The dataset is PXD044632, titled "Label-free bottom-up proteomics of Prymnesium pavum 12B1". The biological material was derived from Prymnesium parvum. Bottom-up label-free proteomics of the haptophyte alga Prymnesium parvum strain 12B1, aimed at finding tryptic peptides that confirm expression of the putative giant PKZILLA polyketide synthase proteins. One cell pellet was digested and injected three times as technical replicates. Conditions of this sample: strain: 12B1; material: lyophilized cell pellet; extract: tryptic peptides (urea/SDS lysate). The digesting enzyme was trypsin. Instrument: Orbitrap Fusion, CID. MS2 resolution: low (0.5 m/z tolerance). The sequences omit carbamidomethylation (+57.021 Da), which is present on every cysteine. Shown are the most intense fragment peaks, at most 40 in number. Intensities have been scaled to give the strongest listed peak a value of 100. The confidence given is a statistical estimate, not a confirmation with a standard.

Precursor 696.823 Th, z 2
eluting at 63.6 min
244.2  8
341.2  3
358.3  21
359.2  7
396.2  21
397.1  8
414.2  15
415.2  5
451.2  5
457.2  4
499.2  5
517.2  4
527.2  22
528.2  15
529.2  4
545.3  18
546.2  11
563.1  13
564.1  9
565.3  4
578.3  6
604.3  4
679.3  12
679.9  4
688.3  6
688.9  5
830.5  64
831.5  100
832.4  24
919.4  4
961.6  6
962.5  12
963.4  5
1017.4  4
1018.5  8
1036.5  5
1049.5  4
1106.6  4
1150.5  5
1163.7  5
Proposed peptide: ETGGSMPEFVNPK (firm, 99%)
Bonds covered: 6 of 12
Measured neutral mass: 1391.631 Da
Stretches of unproven order: E1-S5, P7-E8, P12-K13
Ions assigned: 244.2 y2; 341.2 y3-NH3; 358.3 y3; 359.2 y3 M+1; 414.2 b5-H2O; 415.2 b5-H2O M+1; 457.2 y4; 545.3 b6-H2O; 563.1 b6; 604.3 y5; 830.5 y7; 961.6 y8; 1017.4 b10-H2O